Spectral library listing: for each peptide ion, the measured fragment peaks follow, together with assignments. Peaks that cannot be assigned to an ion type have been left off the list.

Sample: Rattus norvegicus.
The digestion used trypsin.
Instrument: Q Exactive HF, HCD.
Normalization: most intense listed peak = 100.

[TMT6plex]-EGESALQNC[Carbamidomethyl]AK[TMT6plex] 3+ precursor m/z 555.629
[101.072:16] imm(Q)
[133.043:10] imm(C(cam))
[230.170:46] cleaved tag
[242.151:7] int. LQ
[243.109:8] int. QN
[304.177:4] y3++
[359.213:6] b1
[376.275:66] y1
[447.314:55] y2
[545.282:9] b3
[607.344:29] y3
[614.301:14] b4-H2O
[632.307:29] b4
[675.353:13] a5
[685.334:9] b5-H2O
[703.347:100] b5
[721.387:35] y4
[788.437:7] a6
[816.430:42] b6
[832.423:12] y5-NH3
[849.447:6] y5
[944.494:13] b7
Est. probability: 99%

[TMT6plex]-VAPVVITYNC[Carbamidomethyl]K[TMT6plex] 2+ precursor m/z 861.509
[136.076:18] imm(Y)
[230.171:100] cleaved tag
[301.246:15] a1
[329.239:39] b1
[376.276:56] y1
[400.277:47] b2
[596.402:9] b4
[650.353:11] y3
[695.465:12] b5
[813.423:22] y4
[852.496:20] parent-H2O++
[914.472:24] y5
[1027.552:13] y6
[1126.622:7] y7
[1322.741:28] y9
[1393.770:13] y10
Est. probability: 99%

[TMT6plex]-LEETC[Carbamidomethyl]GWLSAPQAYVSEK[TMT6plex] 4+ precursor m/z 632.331
[101.071:13] imm(Q)
[102.055:8] imm(E)
[133.043:9] imm(C(cam))
[136.076:45] imm(Y)
[159.092:72] imm(W)
[200.103:6] int. QA
[216.115:8] int. GW-CO
[226.119:38] int. PQ
[230.171:21] cleaved tag
[244.109:8] int. GW
[297.156:35] int. APQ
[376.276:55] y1
[460.220:10] int. PQAY
[472.298:8] b2
[505.314:28] y2
[575.821:15] y8++
[592.351:100] y3
[601.341:16] b3
[684.373:6] b4-H2O
[691.421:36] y4
[702.390:15] b4
[854.485:19] y5
[862.416:20] b5
[919.439:54] b6
[925.520:13] y6
[1077.531:7] a7
[1105.518:17] b7
[1358.652:5] b10-H2O
[1376.666:6] b10
Est. probability: 99%

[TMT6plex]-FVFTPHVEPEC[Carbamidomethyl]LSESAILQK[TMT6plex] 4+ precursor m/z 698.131
[102.055:9] imm(E)
[120.081:5] imm(F)
[133.043:10] imm(C(cam))
[199.072:11] int. SE-H2O
[217.082:5] int. SE
[227.103:7] int. EP
[230.171:15] cleaved tag
[242.150:4] int. LQ
[244.159:4] y2-NH3++
[309.214:7] y3++
[376.276:67] y1
[387.132:10] int. PEC[Carbamidomethyl]
[479.774:9] b6++
[486.322:6] y2-H2O
[487.310:20] y2-NH3
[504.335:100] y2
[529.304:4] b7++
[593.828:25] b8++
[600.391:4] y3-NH3
[617.419:84] y3
[623.373:4] b3
[642.356:5] b9++
[706.875:28] b10++
[724.424:14] b4
[730.505:24] y4
[786.891:44] b11++
[801.543:6] y5
[843.433:31] b12++
[877.944:14] b13-H2O++
[886.954:11] b13++
[942.472:6] b14-H2O++
[951.471:10] b14++
[958.539:9] b6
[985.984:25] b15-H2O++
[994.986:10] b15++
[1021.500:21] b16-H2O++
[1030.500:11] b16++
[1057.608:11] b7
[1186.647:22] b8
Est. probability: 99%

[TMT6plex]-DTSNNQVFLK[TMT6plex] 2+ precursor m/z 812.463
[120.081:9] imm(F)
[230.171:100] cleaved tag
[317.203:15] a1
[345.197:20] b1
[376.276:59] y1
[418.250:9] a2
[446.243:21] b2
[489.360:19] y2
[636.429:24] y3
[647.323:8] b4
[735.499:9] y4
[761.365:8] b5
[803.947:62] parent-NH3++
[889.427:19] b6
[988.490:18] b7
[1135.558:14] b8
[1248.640:10] b9
Est. probability: 99%

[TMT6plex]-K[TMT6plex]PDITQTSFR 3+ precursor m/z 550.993
[120.081:11] imm(F)
[158.092:9] y1-NH3
[175.119:27] y1
[230.170:100] cleaved tag
[294.218:25] b1++
[400.256:63] b3++
[571.352:8] b6++
[739.375:9] y6
[852.460:31] y7
[1064.539:38] y9
Est. probability: 98%